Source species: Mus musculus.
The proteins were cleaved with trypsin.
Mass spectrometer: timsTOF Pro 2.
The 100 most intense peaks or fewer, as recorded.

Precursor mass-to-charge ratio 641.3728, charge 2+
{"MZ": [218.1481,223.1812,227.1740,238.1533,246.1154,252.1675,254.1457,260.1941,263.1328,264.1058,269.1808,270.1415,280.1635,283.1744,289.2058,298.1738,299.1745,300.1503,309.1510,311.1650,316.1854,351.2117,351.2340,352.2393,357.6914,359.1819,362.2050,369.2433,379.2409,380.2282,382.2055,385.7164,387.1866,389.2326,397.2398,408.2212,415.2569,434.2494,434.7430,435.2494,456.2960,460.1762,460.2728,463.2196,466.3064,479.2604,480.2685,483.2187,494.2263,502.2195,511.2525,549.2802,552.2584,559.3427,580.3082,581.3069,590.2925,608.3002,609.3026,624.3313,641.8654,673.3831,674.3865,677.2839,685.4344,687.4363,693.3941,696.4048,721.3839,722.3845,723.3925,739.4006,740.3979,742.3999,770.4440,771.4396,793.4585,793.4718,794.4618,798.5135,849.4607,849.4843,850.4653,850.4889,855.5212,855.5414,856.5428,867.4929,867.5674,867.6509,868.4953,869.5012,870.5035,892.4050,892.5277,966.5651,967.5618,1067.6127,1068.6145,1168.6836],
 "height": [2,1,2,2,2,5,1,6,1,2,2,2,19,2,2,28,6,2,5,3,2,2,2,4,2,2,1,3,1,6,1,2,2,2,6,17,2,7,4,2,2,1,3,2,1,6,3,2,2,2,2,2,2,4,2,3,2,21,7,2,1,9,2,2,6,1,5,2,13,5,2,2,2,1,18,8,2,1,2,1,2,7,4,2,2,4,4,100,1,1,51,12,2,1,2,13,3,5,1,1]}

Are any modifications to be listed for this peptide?
The answer is no.

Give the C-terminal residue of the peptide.
That is lysine (K).

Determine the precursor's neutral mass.
(m/z − 1.00728) × 2 = 1280.731 Da.

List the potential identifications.
LTTVPPNVAELK (0.99)

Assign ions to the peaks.
867.49 y8
868.50 y8 iso1
298.17 b3-H2O
608.30 internal-PPNVAE
770.44 y7
408.22 internal-VPPN
966.57 y9
869.50 y8 iso2
673.38 y6
609.30 internal-PPNVAE iso1
849.48 y8-H2O
434.25 y8 2+
479.26 internal-PPNVA
397.24 b4-H2O
260.19 y2
299.17 b3-H2O iso1
1067.61 y10
559.34 y5
850.47 y8-NH3
460.27 y4
480.27 internal-PPNVA iso1
967.56 y9 iso1
674.39 y6 iso1
316.19 b3
624.33 internal-PNVAEL
389.23 y3
385.72 y7 2+
511.25 internal-PNVAE
850.49 y8-H2O iso1
870.50 y8 iso3
415.26 b4
1068.61 y10 iso1
382.21 internal-PNVA